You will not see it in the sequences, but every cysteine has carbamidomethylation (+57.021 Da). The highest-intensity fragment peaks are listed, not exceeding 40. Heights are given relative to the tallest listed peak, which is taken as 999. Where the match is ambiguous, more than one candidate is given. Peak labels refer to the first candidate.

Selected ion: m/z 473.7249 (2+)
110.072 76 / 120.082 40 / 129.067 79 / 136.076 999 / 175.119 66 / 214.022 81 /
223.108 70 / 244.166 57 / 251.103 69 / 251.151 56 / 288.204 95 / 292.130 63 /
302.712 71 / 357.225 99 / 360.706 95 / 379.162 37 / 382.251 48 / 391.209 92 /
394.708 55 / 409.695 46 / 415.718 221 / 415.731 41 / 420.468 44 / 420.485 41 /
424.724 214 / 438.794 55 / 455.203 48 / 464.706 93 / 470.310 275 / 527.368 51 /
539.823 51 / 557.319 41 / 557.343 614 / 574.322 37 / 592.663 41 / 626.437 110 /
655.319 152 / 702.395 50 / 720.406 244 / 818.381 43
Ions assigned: 175.119: y(1) +R, 288.204: y(2) +I, 455.203: y(3) +S[Phospho], 655.319: y(5) +SL, 818.381: y(6) +Y, 409.695: y(6)++, 129.067: b(2) +GA, 292.130: b(3) +Y, 379.162: b(4) +S, 357.225: y(3)-H3PO4, 470.310: y(4)-H3PO4, 557.343: y(5)-H3PO4, 720.406: y(6)-H3PO4, 360.706: y(6)-H3PO4++, 223.108: int. YS-CO, 251.103: int. YS, 136.076: imm Y
Sequence: GAYSLS[Phospho]IR
Estimated confidence: very strong, 99%
Modified residues: phosphorylation on S6
Precursor mass error: +3.3 ppm
Intensity explained: 65%
Bonds covered: 6 of 7
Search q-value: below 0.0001
Measured neutral mass: 945.435 Da
Order taken from the database: G1-A2

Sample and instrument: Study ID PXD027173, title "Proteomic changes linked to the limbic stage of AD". Organism(s): Homo sapiens. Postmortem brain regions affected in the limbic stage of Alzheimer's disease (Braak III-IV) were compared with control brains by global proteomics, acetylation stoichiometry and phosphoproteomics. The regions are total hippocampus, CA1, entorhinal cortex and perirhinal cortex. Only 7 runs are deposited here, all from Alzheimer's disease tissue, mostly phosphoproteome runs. The sample: material: brain tissue, perirhinal cortex; clinical group: Alzheimer's disease (Braak stage III-IV); extract: Fe(III)-IMAC phosphopeptide enrichment. The digest was prepared with trypsin. How were the spectra acquired? On Q Exactive HF, using HCD.